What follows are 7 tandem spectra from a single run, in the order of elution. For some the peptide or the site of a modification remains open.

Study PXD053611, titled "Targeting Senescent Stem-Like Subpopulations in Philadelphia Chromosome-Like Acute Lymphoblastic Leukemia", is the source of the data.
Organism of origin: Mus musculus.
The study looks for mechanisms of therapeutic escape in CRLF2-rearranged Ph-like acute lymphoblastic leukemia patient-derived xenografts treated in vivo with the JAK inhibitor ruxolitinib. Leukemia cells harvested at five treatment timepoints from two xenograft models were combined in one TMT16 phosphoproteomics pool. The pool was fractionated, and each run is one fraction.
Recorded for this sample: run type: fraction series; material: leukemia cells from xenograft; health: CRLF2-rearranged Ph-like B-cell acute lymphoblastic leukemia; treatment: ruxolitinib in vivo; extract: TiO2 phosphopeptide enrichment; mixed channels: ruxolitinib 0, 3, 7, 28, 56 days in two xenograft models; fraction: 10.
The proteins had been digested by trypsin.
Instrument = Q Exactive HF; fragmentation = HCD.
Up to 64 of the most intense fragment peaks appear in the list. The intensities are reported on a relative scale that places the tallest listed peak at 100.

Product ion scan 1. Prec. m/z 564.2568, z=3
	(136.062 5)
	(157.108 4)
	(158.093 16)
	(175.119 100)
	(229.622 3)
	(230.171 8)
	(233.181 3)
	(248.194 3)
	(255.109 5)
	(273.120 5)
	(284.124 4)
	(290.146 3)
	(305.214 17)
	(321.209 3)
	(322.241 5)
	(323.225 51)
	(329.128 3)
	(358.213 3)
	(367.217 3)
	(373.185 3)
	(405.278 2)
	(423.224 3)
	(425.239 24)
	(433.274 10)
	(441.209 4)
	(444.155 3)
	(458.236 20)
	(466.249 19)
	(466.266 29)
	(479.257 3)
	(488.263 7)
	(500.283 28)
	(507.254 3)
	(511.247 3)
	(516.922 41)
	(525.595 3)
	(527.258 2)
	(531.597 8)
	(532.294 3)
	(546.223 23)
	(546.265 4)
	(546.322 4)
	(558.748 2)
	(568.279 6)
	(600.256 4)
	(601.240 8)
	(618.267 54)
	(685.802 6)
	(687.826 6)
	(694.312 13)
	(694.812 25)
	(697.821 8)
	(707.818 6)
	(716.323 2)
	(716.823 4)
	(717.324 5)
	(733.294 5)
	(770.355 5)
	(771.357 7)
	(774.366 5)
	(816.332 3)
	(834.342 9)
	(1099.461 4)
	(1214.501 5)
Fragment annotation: y1 175.119, y2 290.146, y4 458.236, y4(2+) 229.622, y5 618.267, y6 733.294, y7 834.342, b1 433.274, y1-H2O 157.108, y1-NH3 158.093, y2-NH3 273.120, y4-NH3 441.209, y5-H2O 600.256, y5-NH3 601.240, y7-H2O 816.332, b6-H3PO4(2+) 488.263, b7-H3PO4(2+) 568.279, a1 405.278, prec-H3PO4(3+) 531.597, int PAD 284.124, int C[Carbamidomethyl]PA 329.128, int RTD 373.185, int DC[Carbamidomethyl]PA 444.155, cleaved tag 305.214
Top hit: [TMTpro]-QT[Phospho]SRTDC[Carbamidomethyl]PADR 0.50; alternatively [TMTpro]-QTS[Phospho]RTDC[Carbamidomethyl]PADR 0.40; alternatively [TMTpro]-QTSRT[Phospho]DC[Carbamidomethyl]PADR 0.05
Measured neutral mass: 1689.749 Da

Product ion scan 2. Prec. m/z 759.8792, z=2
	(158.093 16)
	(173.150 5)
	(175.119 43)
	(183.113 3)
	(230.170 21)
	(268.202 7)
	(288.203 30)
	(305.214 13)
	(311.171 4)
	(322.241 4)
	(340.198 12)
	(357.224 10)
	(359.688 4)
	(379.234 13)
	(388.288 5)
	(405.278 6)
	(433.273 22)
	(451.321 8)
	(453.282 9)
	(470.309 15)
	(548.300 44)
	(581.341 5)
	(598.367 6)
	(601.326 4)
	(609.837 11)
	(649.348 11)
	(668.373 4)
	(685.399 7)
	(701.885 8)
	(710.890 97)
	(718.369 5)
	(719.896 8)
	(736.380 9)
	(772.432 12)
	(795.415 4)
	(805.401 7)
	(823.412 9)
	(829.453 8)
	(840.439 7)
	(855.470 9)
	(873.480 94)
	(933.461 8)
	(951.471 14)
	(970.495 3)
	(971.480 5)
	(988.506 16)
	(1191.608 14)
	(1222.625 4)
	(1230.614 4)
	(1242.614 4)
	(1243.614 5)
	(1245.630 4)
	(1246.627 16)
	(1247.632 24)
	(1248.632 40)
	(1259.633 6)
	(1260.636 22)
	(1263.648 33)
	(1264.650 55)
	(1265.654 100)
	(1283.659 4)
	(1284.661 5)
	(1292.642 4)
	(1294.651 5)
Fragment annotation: y1 175.119, y2 288.203, b1 433.273, b2 548.300, b3 649.348, b4 736.380, b5 823.412, b6 951.471, y1-NH3 158.093, y3-H3PO4 357.224, y4-H3PO4 470.309, y5-H3PO4 598.367, y6-H3PO4 685.399, y7-H3PO4 772.432, y8-H3PO4 873.480, y9-H3PO4 988.506, b4-H2O 718.369, b5-H2O 805.401, b6-H2O 933.461, a1 405.278, a5 795.415, prec-H3PO4(2+) 710.890, cleaved tag 305.214
Top hit: [TMTpro]-QDTSSQLS[Phospho]LR 0.99
Modified residues: a TMTpro tag on the N-terminus and phosphorylation on S8
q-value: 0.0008
Measured neutral mass: 1517.744 Da
Order taken from the database: L7-S8

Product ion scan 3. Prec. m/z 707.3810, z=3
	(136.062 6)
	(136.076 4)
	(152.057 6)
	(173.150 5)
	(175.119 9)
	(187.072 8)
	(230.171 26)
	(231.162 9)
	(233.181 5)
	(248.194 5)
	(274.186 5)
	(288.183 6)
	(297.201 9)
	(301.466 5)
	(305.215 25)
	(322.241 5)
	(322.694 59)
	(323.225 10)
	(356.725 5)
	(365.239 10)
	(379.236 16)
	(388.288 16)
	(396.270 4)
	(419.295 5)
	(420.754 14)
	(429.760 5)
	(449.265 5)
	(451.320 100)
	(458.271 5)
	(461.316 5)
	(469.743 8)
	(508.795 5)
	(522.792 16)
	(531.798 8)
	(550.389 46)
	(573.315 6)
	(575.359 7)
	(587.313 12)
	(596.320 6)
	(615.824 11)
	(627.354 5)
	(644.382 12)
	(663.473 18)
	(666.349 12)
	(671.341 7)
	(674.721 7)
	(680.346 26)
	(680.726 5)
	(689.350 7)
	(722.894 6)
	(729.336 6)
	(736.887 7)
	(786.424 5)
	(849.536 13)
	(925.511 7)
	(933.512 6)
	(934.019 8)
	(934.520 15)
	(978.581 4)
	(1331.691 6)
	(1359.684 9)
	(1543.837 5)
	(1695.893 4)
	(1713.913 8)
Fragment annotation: y1 451.320, y2 550.389, y3 663.473, y5 849.536, y6 978.581, b1 461.316, b1(2+) 231.162, b2 575.359, b2(2+) 288.183, b10(2+) 729.336, b3-H3PO4 644.382, b3-H3PO4(2+) 322.694, b4-H3PO4(2+) 379.236, b5-H3PO4(2+) 429.760, b5-H2O(2+) 469.743, b6-H3PO4(2+) 458.271, b7-H3PO4(2+) 522.792, b8-H3PO4(2+) 587.313, b9-H3PO4(2+) 615.824, b10-H3PO4 1359.684, b10-H3PO4(2+) 680.346, b11-H3PO4(2+) 736.887, b12-H3PO4(2+) 786.424, prec-H3PO4(3+) 674.721, int GE 187.072, cleaved tag 305.215
Top hit: [TMTpro]-RNS[Phospho]LTGEEGELVK[TMTpro] 0.99
Modified residues: a TMTpro tag on the N-terminus, phosphorylation on S3 and a TMTpro tag on K13
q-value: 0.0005
Measured neutral mass: 2119.121 Da
Order taken from the database: S3-E7, G9-E10

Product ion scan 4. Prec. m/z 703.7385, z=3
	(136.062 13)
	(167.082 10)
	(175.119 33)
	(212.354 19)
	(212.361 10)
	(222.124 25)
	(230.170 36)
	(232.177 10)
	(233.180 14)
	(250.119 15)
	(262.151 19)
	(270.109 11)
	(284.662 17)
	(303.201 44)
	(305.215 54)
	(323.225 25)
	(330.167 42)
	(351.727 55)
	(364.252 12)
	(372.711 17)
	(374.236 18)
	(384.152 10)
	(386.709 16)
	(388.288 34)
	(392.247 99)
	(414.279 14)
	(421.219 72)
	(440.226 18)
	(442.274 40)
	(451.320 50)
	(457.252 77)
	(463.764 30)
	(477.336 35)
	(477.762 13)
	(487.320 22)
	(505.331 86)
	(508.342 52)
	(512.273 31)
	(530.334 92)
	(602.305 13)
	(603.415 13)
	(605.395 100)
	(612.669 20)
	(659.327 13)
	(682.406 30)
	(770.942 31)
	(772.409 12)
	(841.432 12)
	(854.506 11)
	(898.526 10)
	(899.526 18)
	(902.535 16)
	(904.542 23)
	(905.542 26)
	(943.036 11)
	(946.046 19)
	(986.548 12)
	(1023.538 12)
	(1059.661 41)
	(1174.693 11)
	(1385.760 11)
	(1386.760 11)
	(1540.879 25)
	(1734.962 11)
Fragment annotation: y1 175.119, y4 457.252, y7 1059.661, y7(2+) 530.334, y8 1174.693, b1 392.247, b2 505.331, y4-NH3 440.226, y12-CH4SO 1540.879, b2-H2O 487.320, b7-CH4SO 986.548, a1 364.252, a2 477.336, prec-CH4SO(3+) 682.406, int GLK[TMTpro] 603.415, cleaved tag 305.215
Top hit: [TMTpro]-SIPSM[Oxidation]VDGLK[TMTpro]PGQR 0.90
Modified residues: a TMTpro tag on the N-terminus, oxidation on M5 and a TMTpro tag on K10
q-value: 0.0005
Measured neutral mass: 2108.194 Da
Order taken from the database: P3-V6, G8-K10, P11-Q13

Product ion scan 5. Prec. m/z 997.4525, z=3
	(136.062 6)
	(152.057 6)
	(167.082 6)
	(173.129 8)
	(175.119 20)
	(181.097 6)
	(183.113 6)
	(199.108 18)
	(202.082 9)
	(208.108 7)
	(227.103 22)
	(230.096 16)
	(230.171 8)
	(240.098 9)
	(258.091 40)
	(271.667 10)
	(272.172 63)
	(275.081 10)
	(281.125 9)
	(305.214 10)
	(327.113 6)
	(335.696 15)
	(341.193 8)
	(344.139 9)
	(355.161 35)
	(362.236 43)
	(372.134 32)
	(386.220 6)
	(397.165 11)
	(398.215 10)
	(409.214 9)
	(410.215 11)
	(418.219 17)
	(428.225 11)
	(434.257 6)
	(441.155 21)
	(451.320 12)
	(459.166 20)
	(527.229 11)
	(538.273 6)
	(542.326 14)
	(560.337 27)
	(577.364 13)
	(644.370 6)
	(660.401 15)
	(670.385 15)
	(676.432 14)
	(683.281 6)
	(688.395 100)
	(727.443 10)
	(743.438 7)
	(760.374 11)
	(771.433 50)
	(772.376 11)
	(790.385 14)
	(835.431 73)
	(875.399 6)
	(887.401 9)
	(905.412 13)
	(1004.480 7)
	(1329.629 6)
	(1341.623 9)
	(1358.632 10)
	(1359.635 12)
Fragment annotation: y1 175.119, y2 272.172, b1 362.236, b3 560.337, b4 688.395, b5 835.431, y3-H3PO4 341.193, y4-H3PO4 428.225, y7-H3PO4 790.385, y8-H3PO4 905.412, y9-H3PO4 1004.480, y12-H3PO4 1358.632, b3-H2O 542.326, b4-H2O 670.385, b5-CH4SO 771.433, a4 660.401, int QPE 355.161, int PC[Carbamidomethyl]N 372.134, int PC[Carbamidomethyl]NS 459.166, cleaved tag 305.214, y12-H3PO4 M+1 1359.635
Top hit: [TMTpro]-GPTQM[Oxidation]PC[Carbamidomethyl]NSLQPEQVDSFQSS[Phospho]PR 0.95
Modified residues: a TMTpro tag on the N-terminus, oxidation on M5, carbamidomethylation on C7 and phosphorylation on S21
Measured neutral mass: 2989.336 Da
Order taken from the database: P2-T3, P6-S21

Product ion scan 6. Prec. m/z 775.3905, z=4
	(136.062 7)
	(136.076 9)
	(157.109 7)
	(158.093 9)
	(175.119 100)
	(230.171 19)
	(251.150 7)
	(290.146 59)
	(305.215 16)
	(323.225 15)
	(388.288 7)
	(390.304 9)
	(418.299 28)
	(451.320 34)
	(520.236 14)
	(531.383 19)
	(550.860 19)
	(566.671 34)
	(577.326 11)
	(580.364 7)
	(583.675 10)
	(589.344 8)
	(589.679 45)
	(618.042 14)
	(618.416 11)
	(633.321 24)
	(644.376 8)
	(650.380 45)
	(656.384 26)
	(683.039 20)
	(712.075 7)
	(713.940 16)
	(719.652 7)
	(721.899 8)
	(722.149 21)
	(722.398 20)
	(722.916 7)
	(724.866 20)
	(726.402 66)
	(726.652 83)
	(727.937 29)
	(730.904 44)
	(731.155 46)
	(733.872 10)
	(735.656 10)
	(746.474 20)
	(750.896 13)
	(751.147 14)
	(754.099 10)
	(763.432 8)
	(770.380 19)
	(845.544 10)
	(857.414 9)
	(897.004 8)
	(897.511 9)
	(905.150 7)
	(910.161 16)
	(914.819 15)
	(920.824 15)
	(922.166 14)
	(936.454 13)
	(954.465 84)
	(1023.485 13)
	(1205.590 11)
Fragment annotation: y1 175.119, y2 290.146, y4 520.236, y5 633.321, y6 770.380, y7 857.414, y8 954.465, b1 418.299, b2 531.383, b3 618.416, b4 746.474, b5 845.544, b7(2+) 550.860, b10(2+) 727.937, b12(3+) 566.671, y1-H2O 157.109, y1-NH3 158.093, y8-H2O 936.454, y9-H3PO4 1023.485, a1 390.304, prec-H3PO4(4+) 750.896, cleaved tag 305.215, prec-H3PO4(4+) M+1 751.147
Top hit: [TMTpro]-LLSQVVRPQESRS[Phospho]LS[Phospho]PSHLTEDR 0.55; alternatively [TMTpro]-LLSQVVRPQES[Phospho]RSLS[Phospho]PSHLTEDR 0.45
Measured neutral mass: 3097.533 Da

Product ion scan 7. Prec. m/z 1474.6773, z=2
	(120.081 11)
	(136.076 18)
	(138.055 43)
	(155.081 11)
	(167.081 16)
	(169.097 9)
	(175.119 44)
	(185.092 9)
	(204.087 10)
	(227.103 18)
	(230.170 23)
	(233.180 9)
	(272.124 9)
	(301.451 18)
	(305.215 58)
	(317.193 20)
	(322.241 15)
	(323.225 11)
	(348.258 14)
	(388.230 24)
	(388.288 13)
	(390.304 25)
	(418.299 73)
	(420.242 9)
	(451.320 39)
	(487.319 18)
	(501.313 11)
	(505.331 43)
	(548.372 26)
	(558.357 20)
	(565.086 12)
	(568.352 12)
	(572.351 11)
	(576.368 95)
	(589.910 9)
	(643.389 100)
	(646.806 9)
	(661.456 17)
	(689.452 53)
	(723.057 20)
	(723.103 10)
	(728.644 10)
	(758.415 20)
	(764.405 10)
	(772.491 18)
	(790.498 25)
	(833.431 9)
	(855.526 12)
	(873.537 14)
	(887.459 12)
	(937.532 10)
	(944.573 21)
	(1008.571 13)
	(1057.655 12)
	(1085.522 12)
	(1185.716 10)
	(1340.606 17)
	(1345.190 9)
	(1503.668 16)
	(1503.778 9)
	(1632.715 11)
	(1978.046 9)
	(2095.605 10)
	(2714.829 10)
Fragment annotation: y1 175.119, y3 317.193, y4 388.230, y5 501.313, y6 572.351, y7 643.389, y8 758.415, y9 887.459, b1 418.299, b2 505.331, b3 576.368, b4 689.452, b5 790.498, b6 937.532, b7 1008.571, y11-H3PO4 1085.522, b2-H2O 487.319, b3-H2O 558.357, b5-H2O 772.491, b6-CH4SO 873.537, b7-CH4SO 944.573, b8-CH4SO 1057.655, b9-CH4SO 1185.716, a1 390.304, a3 548.372, a4 661.456, imm Y 136.076, cleaved tag 305.215
Top hit: [TMTpro]-LSAITM[Oxidation]ALQYGS[Phospho]ES[Phospho]EEDAALAAAR 0.60; alternatively [TMTpro]-LSAITM[Oxidation]ALQY[Phospho]GSES[Phospho]EEDAALAAAR 0.35
Measured neutral mass: 2947.340 Da